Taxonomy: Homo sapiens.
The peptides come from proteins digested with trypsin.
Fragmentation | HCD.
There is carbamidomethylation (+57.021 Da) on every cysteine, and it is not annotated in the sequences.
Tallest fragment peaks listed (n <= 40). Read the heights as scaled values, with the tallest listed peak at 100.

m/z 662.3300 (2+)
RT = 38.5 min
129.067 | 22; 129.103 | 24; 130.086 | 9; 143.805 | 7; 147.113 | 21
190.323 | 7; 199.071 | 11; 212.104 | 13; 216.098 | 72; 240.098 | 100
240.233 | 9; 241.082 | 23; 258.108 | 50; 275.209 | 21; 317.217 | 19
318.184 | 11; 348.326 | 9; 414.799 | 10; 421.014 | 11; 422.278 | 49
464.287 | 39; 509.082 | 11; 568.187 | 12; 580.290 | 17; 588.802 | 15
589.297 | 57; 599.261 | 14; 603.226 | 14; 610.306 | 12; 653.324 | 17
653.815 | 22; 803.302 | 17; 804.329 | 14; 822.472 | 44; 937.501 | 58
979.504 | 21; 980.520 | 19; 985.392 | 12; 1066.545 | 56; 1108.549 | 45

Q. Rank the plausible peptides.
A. (ac)-SQEDTEAVFKK (very strong)

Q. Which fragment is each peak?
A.
147.113 → y1
275.209 → y2
422.278 → y3
822.472 → y7
937.501 → y8
1066.545 → y9
258.108 → b2
603.226 → b5
803.302 → b7
129.103 → y1-H2O
130.086 → y1-NH3
588.802 → y10-H2O++
589.297 → y10-NH3++
240.098 → b2-H2O
241.082 → b2-NH3
653.324 → parent-H2O++
653.815 → parent-NH3++
318.184 → int. AVF

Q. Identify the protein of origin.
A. U3 small nucleolar RNA-associated protein 6 homolog (UTP6, Q9NYH9), residues 453 to 463.